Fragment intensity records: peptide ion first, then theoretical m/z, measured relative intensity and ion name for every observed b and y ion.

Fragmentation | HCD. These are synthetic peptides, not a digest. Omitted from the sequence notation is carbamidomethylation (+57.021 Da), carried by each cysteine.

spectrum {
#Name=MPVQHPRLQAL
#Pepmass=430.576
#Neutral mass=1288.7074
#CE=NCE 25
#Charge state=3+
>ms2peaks
* 132.102 <10> "y1"
* 203.139 <3> "y2"
* 349.221 <1> "y6^2+"
* 417.751 <2> "y7^2+"
* 480.266 <1> "b8^2+"
* 481.780 <3> "y8^2+"
* 531.314 <7> "y9^2+"
* 544.295 <9> "b9^2+"
* 579.841 <100> "y10^2+"
* 593.286 <2> "b5"
* 697.436 <14> "y6"
* 834.494 <7> "y7"
* 962.553 <5> "y8"
}

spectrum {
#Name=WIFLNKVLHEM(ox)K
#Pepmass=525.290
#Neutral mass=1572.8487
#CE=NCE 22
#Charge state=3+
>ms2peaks
* 147.113 <1> "y1"
* 280.628 <1> "y4^2+"
* 294.148 <2> "y2"
* 300.171 <14> "b2"
* 337.171 <1> "y5^2+"
* 386.705 <1> "y6^2+"
* 423.191 <1> "y3"
* 447.239 <1> "b3"
* 451.268 <1> "b7^2+"
* 507.774 <3> "y8^2+"
* 560.250 <3> "y4"
* 564.316 <8> "y9^2+"
* 576.340 <1> "b9^2+"
* 637.850 <100> "y10^2+"
* 640.861 <2> "b10^2+"
* 673.334 <2> "y5"
* 694.392 <16> "y11^2+"
* 714.379 <1> "b11^2+"
* 772.402 <1> "y6"
* 802.461 <1> "b6"
* 901.529 <1> "b7"
}

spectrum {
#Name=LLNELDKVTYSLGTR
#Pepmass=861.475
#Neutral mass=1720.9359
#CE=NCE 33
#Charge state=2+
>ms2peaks
* 175.119 <12> "y1"
* 227.175 <24> "b2"
* 276.167 <2> "y2"
* 333.188 <12> "y3"
* 341.218 <23> "b3"
* 446.272 <7> "y4"
* 470.261 <36> "b4"
* 512.793 <5> "y9^2+"
* 533.304 <18> "y5"
* 570.306 <3> "y10^2+"
* 583.345 <5> "b5"
* 626.848 <6> "y11^2+"
* 691.370 <9> "y12^2+"
* 696.367 <30> "y6"
* 698.372 <8> "b6"
* 748.391 <50> "y13^2+"
* 797.415 <100> "y7"
* 804.933 <22> "y14^2+"
* 826.467 <5> "b7"
* 896.484 <75> "y8"
* 925.535 <12> "b8"
* 1024.579 <59> "y9"
* 1026.583 <3> "b9"
* 1139.605 <87> "y10"
* 1189.646 <1> "b10"
* 1252.690 <42> "y11"
* 1381.732 <15> "y12"
* 1495.775 <23> "y13"
}

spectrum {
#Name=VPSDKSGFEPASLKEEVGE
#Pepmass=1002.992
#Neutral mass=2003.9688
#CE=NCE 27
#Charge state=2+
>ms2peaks
* 148.060 <2> "y1"
* 197.128 <11> "b2"
* 205.082 <4> "y2"
* 284.160 <3> "b3"
* 304.150 <4> "y3"
* 399.187 <15> "b4"
* 433.193 <3> "y4"
* 527.282 <24> "b5"
* 562.235 <6> "y5"
* 601.788 <1> "b12^2+"
* 614.314 <12> "b6"
* 658.330 <3> "b13^2+"
* 671.336 <4> "b7"
* 690.330 <20> "y6"
* 722.378 <8> "b14^2+"
* 786.899 <24> "b15^2+"
* 803.415 <8> "y7"
* 803.902 <15> "y15^2+"
* 818.404 <16> "b8"
* 851.420 <82> "b16^2+"
* 861.415 <6> "y16^2+"
* 890.447 <9> "y8"
* 900.954 <100> "b17^2+"
* 904.931 <15> "y17^2+"
* 929.465 <33> "b18^2+"
* 947.447 <57> "b9"
* 953.457 <66> "y18^2+"
* 961.484 <5> "y9"
* 1058.536 <44> "y10"
* 1115.537 <8> "b11"
* 1187.579 <10> "y11"
* 1202.569 <6> "b12"
* 1315.653 <15> "b13"
* 1334.647 <2> "y12"
* 1391.669 <8> "y13"
* 1443.748 <6> "b14"
* 1478.701 <11> "y14"
* 1606.796 <3> "y15"
* 1808.855 <3> "y17"
}

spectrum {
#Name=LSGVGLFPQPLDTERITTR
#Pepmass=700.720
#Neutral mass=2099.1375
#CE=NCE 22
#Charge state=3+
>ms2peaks
* 201.123 <8> "b2"
* 258.145 <7> "b3"
* 323.703 <1> "y5^2+"
* 357.213 <19> "b4"
* 414.235 <8> "b5"
* 438.749 <1> "y7^2+"
* 496.262 <1> "y8^2+"
* 527.319 <11> "b6"
* 601.330 <4> "y10^2+"
* 646.399 <5> "y5"
* 665.360 <2> "y11^2+"
* 674.387 <11> "b7"
* 713.886 <100> "y12^2+"
* 787.420 <56> "y13^2+"
* 843.962 <14> "y14^2+"
* 872.473 <76> "y15^2+"
* 876.490 <1> "y7"
* 899.499 <1> "b9"
* 922.007 <4> "y16^2+"
* 950.518 <11> "y17^2+"
* 994.034 <5> "y18^2+"
}

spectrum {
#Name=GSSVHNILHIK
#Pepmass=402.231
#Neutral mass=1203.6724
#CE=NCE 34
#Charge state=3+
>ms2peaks
* 145.061 <25> "b2"
* 147.113 <44> "y1"
* 199.132 <2> "y3^2+"
* 255.674 <2> "y4^2+"
* 260.197 <33> "y2"
* 397.256 <41> "y3"
* 437.767 <100> "y7^2+"
* 468.220 <2> "b5"
* 487.301 <14> "y8^2+"
* 510.340 <28> "y4"
* 530.817 <28> "y9^2+"
* 574.333 <4> "y10^2+"
* 582.263 <3> "b6"
* 623.424 <12> "y5"
* 695.347 <4> "b7"
* 737.467 <38> "y6"
* 808.431 <2> "b8"
* 874.526 <14> "y7"
}